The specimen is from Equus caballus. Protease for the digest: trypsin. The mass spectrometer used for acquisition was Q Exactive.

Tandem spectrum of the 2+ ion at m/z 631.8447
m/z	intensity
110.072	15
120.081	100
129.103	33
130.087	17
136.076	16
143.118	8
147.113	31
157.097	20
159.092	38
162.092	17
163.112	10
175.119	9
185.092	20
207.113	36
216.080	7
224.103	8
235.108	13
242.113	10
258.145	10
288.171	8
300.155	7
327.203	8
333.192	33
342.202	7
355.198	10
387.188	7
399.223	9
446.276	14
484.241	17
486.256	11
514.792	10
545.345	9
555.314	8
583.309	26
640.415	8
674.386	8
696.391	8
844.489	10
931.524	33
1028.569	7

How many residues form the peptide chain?
Residue count: 11.

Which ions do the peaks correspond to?
147.113 y1
333.192 y2
446.276 y3
545.345 y4
674.386 y5
844.489 y7
931.524 y8
1028.569 y9
514.792 y9 2+
235.108 b2
129.103 y1-H2O
130.087 y1-NH3
207.113 a2
157.097 SP-CO internal
185.092 SP internal
224.103 PSG-H2O internal
242.113 PSG internal
258.145 SGL internal
300.155 GLE internal
342.202 LEV internal
355.198 PSGL internal
387.188 SGLE internal
399.223 GLEV internal
484.241 PSGLE internal
583.309 PSGLEV internal
120.081 imm(F)
159.092 imm(W)

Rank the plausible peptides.
1) FSPSGLEVIWK, probability 0.99

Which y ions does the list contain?
y1, y2, y3, y4, y5, y7, y8 and y9.

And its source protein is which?
Immmunoglobulin lambda light chain variable region (IGL, A0A0A1E6N5), residues 164 to 174; the same sequence is also encoded elsewhere (other genes: 7).